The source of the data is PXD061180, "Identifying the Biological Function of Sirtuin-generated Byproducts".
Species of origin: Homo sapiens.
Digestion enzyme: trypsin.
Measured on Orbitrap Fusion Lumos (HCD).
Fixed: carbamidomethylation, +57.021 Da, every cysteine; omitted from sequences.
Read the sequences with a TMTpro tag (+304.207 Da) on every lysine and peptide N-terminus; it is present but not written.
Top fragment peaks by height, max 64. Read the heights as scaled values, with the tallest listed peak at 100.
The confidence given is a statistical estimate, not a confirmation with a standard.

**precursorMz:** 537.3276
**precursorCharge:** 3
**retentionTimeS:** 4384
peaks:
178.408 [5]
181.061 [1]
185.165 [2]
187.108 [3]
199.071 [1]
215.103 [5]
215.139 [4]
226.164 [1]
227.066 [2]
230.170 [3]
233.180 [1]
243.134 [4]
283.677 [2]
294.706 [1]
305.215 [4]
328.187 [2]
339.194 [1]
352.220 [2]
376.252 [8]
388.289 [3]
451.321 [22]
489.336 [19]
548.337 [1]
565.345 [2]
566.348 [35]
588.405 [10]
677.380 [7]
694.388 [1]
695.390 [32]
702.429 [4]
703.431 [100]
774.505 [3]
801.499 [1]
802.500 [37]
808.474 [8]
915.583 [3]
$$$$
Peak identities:
703.431  b(4)
802.500  b(5)
566.348  y(2)
695.390  y(3)
451.321  y(1)
489.336  b(2)
588.405  b(3)
808.474  y(4)
376.252  b(1)
677.380  y(3)-H2O
215.103  int(VD)
215.139  int(LE-CO)
243.134  int(LE)
305.215  tag ion
774.505  a(5)
915.583  b(6)
187.108  int(VD-CO)
283.677  y(2)++
328.187  int(LVD)
548.337  y(2)-H2O
226.164  y(1)++
339.194  y(3)-H2O++
Best hit: ALVDVLEDK (confidence 50%); ALVDVIEDK (confidence 50%)
Leucine and isoleucine cannot be told apart here.
Precursor neutral mass: 1608.961 Da